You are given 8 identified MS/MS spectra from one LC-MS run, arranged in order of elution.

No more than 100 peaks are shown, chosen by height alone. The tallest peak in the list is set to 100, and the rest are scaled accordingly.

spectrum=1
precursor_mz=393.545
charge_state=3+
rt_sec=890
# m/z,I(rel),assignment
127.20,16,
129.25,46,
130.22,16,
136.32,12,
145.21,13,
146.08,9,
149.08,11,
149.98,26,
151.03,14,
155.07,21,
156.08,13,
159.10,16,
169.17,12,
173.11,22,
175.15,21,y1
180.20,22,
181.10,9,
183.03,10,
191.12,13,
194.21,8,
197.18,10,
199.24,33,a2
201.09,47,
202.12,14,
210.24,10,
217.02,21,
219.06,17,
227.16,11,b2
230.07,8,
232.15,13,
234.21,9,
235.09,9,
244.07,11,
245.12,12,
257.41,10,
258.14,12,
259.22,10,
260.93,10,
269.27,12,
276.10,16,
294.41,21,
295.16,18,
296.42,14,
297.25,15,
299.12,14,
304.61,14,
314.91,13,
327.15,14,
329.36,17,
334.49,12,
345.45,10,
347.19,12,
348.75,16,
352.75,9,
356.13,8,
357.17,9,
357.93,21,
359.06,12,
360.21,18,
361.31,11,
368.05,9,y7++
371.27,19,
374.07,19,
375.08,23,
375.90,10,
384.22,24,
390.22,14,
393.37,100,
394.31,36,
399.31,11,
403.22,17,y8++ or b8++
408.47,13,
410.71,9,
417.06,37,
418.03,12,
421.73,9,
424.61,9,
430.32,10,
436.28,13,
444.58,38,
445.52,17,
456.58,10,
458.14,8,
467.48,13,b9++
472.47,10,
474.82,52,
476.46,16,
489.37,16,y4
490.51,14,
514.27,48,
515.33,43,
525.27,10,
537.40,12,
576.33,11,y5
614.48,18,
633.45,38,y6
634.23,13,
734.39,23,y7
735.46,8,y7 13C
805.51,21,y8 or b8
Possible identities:
1. LLM[+15.9949]ATGSDKAR: 0.99
PTMs: oxidation on M3 | Intensity explained: 13% | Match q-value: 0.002

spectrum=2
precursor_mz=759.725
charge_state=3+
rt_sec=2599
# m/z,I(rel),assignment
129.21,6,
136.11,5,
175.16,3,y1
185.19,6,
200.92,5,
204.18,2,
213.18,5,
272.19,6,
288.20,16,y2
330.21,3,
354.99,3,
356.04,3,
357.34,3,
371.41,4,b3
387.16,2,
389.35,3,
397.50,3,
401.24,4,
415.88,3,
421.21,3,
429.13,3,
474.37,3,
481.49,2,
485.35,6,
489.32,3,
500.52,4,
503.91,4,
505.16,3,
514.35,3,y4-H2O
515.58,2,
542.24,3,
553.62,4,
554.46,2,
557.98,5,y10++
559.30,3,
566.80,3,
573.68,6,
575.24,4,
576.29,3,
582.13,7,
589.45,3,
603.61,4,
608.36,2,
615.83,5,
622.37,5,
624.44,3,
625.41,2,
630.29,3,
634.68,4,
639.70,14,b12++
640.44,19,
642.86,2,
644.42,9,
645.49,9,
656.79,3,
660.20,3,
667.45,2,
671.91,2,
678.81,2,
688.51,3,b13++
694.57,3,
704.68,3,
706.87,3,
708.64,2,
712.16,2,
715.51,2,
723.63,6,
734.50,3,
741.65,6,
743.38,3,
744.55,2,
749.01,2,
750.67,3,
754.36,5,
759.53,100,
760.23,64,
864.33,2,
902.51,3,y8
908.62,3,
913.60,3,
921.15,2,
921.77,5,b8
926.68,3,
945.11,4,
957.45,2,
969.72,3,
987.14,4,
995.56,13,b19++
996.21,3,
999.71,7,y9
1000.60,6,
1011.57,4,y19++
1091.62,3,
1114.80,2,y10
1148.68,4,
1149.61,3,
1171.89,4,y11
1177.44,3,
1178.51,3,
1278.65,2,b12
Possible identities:
1. VRDQGHVEGKGDPASVLEDLR: 0.99
PTMs: none | Intensity explained: 16% | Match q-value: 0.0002 | Protein match: Shikimate kinase (aroK, A0A2N9ASR7) | Residues: 244-264

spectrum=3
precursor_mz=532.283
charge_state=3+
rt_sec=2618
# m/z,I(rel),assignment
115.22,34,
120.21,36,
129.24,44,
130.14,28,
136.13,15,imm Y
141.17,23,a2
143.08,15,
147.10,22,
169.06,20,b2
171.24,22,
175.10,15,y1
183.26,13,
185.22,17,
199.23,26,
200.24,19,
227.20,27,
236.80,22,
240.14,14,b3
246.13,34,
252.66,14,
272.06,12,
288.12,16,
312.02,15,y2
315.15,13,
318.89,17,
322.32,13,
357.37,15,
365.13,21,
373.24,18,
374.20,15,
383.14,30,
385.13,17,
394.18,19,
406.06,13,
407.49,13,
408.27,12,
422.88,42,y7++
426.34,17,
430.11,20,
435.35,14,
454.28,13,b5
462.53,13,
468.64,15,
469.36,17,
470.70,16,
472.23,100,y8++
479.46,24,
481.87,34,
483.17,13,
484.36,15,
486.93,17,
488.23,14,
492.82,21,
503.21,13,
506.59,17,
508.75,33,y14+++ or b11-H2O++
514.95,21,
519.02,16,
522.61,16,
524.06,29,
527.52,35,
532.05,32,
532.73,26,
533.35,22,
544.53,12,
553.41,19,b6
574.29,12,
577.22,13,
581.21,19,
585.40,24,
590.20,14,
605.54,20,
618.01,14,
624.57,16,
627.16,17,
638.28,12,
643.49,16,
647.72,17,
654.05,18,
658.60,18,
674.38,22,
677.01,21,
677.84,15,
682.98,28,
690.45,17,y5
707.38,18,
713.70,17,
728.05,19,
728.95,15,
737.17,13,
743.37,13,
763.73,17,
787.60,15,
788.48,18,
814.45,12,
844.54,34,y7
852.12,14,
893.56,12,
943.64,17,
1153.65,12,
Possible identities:
1. APAVDVVVGPQSYHR: 0.99
PTMs: none | Intensity explained: 18% | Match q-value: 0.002 | Protein match: tRNA-2-methylthio-N(6)-dimethylallyladenosine synthase (miaB, A9VYZ9) | Residues: 98-112

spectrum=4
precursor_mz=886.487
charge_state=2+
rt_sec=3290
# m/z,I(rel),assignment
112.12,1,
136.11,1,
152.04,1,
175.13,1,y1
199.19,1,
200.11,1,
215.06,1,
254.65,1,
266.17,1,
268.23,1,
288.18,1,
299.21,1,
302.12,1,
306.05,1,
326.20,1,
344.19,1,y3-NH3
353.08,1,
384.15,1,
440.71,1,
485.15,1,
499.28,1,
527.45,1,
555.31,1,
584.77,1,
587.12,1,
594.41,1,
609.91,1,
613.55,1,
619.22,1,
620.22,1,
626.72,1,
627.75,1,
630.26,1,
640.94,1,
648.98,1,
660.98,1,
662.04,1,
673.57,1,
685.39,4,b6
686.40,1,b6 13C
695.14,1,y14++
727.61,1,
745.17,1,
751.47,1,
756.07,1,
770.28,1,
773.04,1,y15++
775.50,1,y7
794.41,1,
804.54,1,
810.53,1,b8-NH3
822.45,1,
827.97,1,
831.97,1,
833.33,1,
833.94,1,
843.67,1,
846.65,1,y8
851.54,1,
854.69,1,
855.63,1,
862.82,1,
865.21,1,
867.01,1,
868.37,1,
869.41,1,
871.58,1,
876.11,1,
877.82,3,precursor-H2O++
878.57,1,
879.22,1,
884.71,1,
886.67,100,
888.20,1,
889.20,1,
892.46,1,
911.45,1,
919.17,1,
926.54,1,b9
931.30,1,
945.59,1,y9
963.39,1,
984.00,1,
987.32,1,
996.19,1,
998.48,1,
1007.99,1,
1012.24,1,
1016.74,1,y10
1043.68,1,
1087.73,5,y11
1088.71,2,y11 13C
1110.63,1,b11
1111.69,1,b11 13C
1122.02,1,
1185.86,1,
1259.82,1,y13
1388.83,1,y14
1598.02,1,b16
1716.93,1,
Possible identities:
1. LNREGDAAVALSTLSVR: 0.99
PTMs: none | Intensity explained: 14% | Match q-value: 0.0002

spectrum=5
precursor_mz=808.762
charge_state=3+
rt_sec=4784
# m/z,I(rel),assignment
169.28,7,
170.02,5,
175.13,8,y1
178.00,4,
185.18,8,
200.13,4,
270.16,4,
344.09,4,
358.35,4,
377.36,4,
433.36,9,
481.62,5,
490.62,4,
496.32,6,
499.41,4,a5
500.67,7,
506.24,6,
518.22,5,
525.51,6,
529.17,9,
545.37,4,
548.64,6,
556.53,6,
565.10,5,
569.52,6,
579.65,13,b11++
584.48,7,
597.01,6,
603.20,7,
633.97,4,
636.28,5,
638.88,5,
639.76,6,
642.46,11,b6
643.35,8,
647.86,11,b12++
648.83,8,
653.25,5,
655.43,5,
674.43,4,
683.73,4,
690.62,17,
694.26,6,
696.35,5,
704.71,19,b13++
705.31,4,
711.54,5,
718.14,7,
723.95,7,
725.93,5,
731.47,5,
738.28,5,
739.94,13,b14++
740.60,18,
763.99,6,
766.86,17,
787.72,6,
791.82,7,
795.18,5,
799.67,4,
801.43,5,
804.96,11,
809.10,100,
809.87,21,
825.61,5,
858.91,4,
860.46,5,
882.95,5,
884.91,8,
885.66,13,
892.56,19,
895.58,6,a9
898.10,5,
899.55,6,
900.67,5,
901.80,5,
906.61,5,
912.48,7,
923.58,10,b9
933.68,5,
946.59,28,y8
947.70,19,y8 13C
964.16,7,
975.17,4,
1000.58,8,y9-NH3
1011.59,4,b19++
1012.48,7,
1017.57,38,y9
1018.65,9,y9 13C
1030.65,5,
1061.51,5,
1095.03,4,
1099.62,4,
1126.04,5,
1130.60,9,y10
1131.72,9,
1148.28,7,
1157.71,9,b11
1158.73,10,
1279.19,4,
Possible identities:
1. LREAGDPAIFSHLAPVFEAVER: 0.99
PTMs: none | Intensity explained: 26% | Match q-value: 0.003 | Protein match: Uroporphyrinogen decarboxylase (hemE, A0AAX3WLZ1) | Residues: 117-138

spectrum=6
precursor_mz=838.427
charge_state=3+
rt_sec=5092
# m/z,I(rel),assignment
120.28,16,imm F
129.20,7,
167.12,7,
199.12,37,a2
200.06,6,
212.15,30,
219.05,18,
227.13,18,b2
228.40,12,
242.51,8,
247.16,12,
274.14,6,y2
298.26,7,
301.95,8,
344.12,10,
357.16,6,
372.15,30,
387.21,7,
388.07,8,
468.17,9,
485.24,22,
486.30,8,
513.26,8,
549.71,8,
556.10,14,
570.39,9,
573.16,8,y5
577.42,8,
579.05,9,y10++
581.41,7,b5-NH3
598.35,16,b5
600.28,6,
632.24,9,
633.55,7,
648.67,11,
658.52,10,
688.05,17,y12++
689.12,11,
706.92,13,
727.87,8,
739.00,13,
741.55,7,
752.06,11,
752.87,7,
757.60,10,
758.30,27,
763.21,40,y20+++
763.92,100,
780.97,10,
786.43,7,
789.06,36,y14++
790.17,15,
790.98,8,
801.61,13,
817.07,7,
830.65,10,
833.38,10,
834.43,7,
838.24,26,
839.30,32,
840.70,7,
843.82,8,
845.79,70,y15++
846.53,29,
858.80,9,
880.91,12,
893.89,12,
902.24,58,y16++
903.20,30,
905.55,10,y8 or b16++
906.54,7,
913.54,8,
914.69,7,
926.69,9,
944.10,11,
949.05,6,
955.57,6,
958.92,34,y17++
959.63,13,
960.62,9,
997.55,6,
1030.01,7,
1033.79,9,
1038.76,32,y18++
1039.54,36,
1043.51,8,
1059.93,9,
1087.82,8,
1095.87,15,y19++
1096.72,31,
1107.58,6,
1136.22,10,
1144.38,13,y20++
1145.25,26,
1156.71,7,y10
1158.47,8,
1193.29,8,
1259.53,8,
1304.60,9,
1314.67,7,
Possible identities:
1. LLPNC[+57.0215]LILSDAFNHNSMIEGVR: 0.99
PTMs: carbamidomethylation on C5 | Intensity explained: 30% | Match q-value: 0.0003

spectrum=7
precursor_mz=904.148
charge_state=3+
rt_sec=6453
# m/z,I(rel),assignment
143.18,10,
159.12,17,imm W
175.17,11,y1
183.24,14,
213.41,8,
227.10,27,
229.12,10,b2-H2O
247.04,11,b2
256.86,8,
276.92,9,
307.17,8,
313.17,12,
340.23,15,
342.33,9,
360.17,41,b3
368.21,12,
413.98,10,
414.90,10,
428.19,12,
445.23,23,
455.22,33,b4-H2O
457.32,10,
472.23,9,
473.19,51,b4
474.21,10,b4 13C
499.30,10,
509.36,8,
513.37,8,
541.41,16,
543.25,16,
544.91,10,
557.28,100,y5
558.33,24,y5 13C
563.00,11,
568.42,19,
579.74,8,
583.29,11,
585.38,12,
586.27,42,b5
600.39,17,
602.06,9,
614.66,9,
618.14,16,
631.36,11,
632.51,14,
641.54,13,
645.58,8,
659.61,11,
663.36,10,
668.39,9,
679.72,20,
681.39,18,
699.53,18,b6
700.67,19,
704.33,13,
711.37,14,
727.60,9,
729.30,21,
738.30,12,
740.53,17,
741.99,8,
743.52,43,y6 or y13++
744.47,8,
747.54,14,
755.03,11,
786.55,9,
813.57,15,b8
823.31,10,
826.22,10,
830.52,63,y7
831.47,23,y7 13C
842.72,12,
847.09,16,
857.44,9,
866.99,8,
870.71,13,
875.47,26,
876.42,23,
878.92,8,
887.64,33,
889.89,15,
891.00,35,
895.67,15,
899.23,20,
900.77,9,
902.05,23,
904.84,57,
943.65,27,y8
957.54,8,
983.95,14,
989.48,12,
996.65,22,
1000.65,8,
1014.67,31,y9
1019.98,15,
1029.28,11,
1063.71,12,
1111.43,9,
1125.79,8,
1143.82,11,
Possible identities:
1. MDILILGGAGQVGTELQALSWPEGVR: 0.90
PTMs: none | Intensity explained: 34% | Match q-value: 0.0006 | Protein match: dTDP-4-dehydrorhamnose reductase (Mchl_2671, B7KNS2) | Residues: 1-26

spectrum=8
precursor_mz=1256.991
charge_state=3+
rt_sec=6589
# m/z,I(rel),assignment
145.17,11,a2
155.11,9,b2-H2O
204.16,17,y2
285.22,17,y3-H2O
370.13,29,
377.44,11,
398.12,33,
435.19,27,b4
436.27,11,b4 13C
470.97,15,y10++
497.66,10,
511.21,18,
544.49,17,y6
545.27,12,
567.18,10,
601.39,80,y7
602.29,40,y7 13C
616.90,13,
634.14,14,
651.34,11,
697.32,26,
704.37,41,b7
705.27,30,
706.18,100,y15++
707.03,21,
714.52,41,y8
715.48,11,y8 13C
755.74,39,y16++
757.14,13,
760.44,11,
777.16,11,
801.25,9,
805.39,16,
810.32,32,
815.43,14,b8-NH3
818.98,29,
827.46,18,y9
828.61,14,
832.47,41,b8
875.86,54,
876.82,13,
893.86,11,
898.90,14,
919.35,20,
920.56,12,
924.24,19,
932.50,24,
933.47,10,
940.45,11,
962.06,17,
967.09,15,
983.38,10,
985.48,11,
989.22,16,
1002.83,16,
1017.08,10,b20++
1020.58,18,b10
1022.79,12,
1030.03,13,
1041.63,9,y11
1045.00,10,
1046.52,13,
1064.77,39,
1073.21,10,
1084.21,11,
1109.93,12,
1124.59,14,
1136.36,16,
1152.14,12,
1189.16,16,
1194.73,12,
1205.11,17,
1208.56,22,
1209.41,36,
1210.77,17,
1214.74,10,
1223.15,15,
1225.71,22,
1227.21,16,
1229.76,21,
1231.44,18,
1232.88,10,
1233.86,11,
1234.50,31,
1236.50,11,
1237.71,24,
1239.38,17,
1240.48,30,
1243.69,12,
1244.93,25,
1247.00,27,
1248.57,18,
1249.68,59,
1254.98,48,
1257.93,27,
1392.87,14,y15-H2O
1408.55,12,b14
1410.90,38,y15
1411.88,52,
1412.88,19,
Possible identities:
1. ATFDPTAQSTGSDELDLLLGGGLVPGTNTLLLGPSGVGK: 0.90
PTMs: none | Intensity explained: 31% | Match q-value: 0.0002

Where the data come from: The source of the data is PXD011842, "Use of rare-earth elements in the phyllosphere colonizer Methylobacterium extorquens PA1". Organism: Methylorubrum extorquens PA1. Recorded for this sample: strain: PA1; material: bacterial cells. Digestion protease: trypsin. Instrument: Orbitrap Fusion, HCD. Expect fragment mass errors of up to 0.5 m/z.